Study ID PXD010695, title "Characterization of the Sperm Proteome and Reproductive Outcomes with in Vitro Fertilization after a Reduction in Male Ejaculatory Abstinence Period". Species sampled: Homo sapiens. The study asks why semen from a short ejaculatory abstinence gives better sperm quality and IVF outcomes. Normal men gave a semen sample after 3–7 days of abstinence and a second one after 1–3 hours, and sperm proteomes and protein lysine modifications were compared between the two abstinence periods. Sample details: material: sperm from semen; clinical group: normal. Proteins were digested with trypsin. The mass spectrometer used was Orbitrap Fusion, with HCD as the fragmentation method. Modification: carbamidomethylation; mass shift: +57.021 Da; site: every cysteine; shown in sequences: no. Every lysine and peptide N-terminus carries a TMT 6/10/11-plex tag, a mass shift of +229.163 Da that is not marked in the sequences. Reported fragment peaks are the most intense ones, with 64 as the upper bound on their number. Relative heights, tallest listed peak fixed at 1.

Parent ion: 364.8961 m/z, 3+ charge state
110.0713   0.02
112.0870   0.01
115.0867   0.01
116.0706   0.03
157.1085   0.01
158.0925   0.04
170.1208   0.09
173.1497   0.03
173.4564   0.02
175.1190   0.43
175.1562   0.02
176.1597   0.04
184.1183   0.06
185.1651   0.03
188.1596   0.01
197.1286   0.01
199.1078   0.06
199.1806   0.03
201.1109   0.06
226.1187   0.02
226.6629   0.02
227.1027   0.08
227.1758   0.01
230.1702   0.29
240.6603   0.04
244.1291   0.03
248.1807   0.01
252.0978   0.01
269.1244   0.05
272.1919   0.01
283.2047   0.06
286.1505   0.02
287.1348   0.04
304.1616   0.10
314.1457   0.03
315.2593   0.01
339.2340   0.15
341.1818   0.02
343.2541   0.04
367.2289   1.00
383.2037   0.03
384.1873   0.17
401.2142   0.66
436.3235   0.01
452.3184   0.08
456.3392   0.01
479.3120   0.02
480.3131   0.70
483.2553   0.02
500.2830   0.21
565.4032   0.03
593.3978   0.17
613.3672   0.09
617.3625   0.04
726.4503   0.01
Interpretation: HLLVPER
Assignment confidence: 99%
Mods: only the fixed ones
Elemental formula: C47[13C]4H86N13[15N]O12
Calculated monoisotopic mass: 1091.6654 Da
Precursor error: +1.0 ppm
Explained intensity: 87%
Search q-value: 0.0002
Source protein: Nuclear pore complex protein Nup214 (NUP214, P35658)
Precursor neutral mass: 1091.666 Da
Annotated peaks: y1 175.1190, y2 304.1616, y3 401.2142, y3^2 201.1109, y4 500.2830, y5 613.3672, y6 726.4503, b1 367.2289, b1^2 184.1183, b2 480.3131, b2^2 240.6603, b3 593.3978, y1-H2O 157.1085, y1-NH3 158.0925, y2-H2O 286.1505, y2-NH3 287.1348, y3-H2O 383.2037, y3-NH3 384.1873, y4-NH3 483.2553, a1 339.2340, a2 452.3184, a3 565.4032, internal VP 197.1286, internal PE-CO 199.1078, internal LL-CO 199.1806, internal PE 227.1027, internal LL 227.1758, immonium H 110.0713, immonium R-NH3 112.0870, cleaved tag 230.1702